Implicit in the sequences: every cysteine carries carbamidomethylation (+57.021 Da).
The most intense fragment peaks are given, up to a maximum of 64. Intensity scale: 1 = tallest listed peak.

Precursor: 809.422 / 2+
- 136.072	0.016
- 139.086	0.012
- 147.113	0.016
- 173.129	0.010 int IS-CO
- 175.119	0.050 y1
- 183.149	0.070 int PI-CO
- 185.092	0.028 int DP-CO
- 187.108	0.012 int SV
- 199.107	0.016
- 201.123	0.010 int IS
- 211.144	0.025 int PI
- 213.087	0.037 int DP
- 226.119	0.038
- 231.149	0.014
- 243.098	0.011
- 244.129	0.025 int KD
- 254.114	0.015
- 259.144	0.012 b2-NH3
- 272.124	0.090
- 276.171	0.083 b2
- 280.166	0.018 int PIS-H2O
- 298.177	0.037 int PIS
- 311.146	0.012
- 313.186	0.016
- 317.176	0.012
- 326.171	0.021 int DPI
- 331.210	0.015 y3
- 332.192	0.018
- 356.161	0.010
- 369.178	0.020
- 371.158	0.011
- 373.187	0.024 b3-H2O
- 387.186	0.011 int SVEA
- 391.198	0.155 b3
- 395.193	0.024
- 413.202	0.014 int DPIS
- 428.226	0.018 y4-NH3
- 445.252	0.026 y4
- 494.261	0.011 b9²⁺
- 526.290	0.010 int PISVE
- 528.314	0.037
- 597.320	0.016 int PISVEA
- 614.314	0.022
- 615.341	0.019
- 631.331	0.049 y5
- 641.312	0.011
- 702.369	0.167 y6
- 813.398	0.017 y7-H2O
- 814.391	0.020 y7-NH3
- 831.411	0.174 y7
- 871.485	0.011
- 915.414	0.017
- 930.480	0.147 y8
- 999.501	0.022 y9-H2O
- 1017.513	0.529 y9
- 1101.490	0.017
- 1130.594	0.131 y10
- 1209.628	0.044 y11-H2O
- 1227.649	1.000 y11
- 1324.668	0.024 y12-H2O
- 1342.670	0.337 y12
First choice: FKDPISVEAWNGVR (99%)
Modifications: none | Chemical formula: C74H112N20O21 | Theoretical neutral mass: 1616.8311 Da | Intensity explained: 87% | Backbone bonds with an ion: 11 of 13 | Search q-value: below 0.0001 | Stretches of unproven order: F1-K2, G12-V13

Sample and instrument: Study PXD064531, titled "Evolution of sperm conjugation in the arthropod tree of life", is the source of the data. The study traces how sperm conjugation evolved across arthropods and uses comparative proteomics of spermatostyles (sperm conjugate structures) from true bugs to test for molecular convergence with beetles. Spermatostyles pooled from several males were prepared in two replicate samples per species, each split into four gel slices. Recorded for this sample: organism: Cuerna striata; material: spermatostyles (pooled from several males); extract: SDS-PAGE gel slice, in-gel tryptic digest; fraction: gel slice 3. Enzyme used for proteolysis: trypsin. Tandem mass spectra were obtained on Orbitrap Fusion Lumos.